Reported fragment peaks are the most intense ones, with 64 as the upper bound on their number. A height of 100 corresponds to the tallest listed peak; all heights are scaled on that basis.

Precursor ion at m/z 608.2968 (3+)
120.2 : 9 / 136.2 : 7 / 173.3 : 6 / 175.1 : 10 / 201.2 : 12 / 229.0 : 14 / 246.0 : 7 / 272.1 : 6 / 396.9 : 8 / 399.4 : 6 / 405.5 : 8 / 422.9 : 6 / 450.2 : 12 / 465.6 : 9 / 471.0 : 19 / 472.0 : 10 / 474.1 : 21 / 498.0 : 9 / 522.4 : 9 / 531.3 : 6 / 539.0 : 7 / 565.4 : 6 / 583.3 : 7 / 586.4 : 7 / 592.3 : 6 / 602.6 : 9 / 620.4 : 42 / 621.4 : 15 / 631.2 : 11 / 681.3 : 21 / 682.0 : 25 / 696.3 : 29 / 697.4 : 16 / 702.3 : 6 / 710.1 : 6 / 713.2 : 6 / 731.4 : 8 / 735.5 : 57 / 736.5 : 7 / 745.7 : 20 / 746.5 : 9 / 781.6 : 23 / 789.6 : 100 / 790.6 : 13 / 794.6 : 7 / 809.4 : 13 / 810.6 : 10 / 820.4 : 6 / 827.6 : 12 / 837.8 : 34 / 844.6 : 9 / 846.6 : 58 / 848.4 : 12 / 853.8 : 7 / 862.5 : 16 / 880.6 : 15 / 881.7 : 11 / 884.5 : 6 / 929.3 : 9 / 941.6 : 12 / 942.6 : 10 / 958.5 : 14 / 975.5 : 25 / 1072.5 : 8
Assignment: MNSEERDIIN[Deamidated]GIFQR
Confidence in the match: confident
Mods: deamidation on N10 | Mass error: +0.3 ppm | Backbone bonds with an ion: 12 of 14 | Residues the ladder does not order: E5-R6, F13-Q14
Peak labels: 120.2 imm. F, 175.1 y1, 229.0 b2-17, 246.0 b2, 422.9 b7-18^2, 450.2 y3, 498.0 y12^3, 539.0 y9^2, 620.4 y5, 621.4 y5 M+1, 631.2 b11^2, 681.3 y11^2, 735.5 y6, 736.5 y6 M+1, 789.6 y13^2, 837.8 y14-18^2, 846.6 y14^2, 848.4 y7, 862.5 b7, 975.5 b8

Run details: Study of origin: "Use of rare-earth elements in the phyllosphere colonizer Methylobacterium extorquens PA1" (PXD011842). Taxonomy: Methylorubrum extorquens PA1. Sample conditions: strain: PA1; material: bacterial cells. The peptides result from digestion with trypsin. MS instrument: Orbitrap Fusion | fragmentation: HCD. Fragment masses are of low resolution, good to about 0.5 m/z.